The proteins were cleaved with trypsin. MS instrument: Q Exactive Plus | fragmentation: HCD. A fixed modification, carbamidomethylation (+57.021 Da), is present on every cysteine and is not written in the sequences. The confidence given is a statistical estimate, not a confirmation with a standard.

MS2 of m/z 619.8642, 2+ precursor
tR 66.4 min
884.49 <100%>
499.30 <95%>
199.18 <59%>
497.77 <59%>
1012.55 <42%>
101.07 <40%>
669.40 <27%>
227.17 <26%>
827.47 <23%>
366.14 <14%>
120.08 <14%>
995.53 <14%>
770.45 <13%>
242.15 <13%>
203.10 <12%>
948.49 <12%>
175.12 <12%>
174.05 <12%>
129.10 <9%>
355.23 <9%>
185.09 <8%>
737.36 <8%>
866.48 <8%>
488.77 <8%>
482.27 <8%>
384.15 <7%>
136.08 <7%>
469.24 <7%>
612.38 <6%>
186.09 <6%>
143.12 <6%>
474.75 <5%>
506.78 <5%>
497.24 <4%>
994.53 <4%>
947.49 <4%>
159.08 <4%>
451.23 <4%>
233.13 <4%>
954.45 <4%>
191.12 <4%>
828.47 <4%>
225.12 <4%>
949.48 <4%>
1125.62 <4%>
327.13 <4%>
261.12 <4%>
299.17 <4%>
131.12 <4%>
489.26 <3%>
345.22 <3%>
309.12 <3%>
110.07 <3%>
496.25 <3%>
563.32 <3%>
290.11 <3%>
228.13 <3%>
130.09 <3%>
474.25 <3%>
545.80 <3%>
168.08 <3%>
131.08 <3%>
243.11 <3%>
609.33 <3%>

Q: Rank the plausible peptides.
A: ILQGGTGIPNIR
Estimated confidence: confident

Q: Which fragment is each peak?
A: y9 884.49, y4 499.30, a2 199.18, y10-H2O++ 497.77, y10 1012.55, Q immonium 101.07, y6 669.40, b2 227.17, y8 827.47, y10-NH3 995.53, y7 770.45, int(LQ) 242.15, y1 175.12, b3 355.23, y9-H2O 866.48, y4-NH3 482.27, y5 612.38, int(QG) 186.09, y10++ 506.78, y10-H2O 994.53, int(GT) 159.08, y11 1125.62, int(LQG) 299.17, y11++ 563.32, int(NI) 228.13, int(GT-CO) 131.08, int(QGG) 243.11, b7-H2O 609.33